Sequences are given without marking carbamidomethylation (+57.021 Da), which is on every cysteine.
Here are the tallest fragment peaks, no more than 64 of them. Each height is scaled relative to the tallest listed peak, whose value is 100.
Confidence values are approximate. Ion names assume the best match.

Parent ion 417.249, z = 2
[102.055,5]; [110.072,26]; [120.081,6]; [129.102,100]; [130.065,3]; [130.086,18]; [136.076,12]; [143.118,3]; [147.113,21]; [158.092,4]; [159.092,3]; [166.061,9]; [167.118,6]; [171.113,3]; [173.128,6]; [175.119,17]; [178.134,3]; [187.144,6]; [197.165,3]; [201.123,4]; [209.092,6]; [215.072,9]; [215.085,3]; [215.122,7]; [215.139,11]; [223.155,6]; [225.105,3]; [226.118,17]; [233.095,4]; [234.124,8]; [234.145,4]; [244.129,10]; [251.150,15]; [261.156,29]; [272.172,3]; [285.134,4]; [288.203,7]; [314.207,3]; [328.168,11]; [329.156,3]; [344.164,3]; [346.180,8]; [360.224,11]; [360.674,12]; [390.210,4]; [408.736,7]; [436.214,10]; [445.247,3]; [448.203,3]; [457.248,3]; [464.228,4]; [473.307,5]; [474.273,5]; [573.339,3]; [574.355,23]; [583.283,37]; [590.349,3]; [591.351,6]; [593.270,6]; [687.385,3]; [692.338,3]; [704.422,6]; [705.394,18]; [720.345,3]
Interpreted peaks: y1-H2O = 129.102, y2 = 261.156, y5 = 574.355, y1 = 147.113, y6 = 705.394, y1-NH3 = 130.086, int. MTL-H2O = 328.168, y3 = 360.224, y2-NH3 = 244.129, int. MTL = 346.180, p-NH3^2+ = 408.736, b4 = 474.273, y4 = 473.307, int. TLV = 314.207, b4-NH3 = 457.248, b3-NH3 = 344.164, b6 = 687.385, b5 = 573.339, int. MTLV = 445.247
Peptide: KMTLVNK
Confidence: 99%
Modified residues: none
Molecular formula: C36H68N10O10S
Monoisotopic mass: 832.4841 Da
Intensity explained: 47%
Observed mass: 832.483 Da
Order not fixed by the main ion series: none

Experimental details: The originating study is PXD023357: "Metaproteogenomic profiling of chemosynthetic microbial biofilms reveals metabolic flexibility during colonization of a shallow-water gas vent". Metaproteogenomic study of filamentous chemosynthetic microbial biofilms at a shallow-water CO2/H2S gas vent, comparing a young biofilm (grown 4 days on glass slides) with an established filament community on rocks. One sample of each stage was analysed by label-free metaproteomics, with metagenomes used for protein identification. Experimental condition: organism: microbial mat metagenome (Epsilon- and Gammaproteobacteria); material: filamentous microbial biofilm; setting: shallow-water marine gas vent, about 3 m depth; extract: total protein, Laemmli buffer and urea, in-gel trypsin digest; method: label-free nanoLC-MS/MS, C18, Q Exactive HF, data-dependent acquisition. Protease for the digest: trypsin.